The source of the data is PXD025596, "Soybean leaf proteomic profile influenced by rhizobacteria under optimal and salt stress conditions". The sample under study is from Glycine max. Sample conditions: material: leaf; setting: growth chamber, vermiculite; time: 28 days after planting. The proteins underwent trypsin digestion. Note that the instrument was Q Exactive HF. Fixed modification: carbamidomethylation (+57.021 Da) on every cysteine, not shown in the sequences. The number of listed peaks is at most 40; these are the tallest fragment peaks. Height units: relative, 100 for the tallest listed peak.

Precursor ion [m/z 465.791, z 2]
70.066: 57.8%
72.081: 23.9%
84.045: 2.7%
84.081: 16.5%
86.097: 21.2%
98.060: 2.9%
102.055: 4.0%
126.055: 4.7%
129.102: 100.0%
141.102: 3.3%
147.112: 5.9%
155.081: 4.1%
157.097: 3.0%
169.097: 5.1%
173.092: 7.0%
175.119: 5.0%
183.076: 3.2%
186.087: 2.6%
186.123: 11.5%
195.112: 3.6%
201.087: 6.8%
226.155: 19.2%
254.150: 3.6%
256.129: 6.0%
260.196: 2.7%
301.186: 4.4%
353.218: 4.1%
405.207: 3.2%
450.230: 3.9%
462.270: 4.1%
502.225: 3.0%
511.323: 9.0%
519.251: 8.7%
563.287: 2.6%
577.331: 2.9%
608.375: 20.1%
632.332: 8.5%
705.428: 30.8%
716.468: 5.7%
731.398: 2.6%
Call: PKPPPIGPK
How sure: 0.80
Measured neutral mass: 929.567 Da
Marked peaks: y1 (147.112); y3 (301.186); y5 (511.323); y6 (608.375); y7 (705.428); y7++ (353.218); b2 (226.155); y1-H2O (129.102); internal PPPIG (462.270); Imm-P (70.066); Imm-K-NH3 (84.081); Imm-L/I (86.097)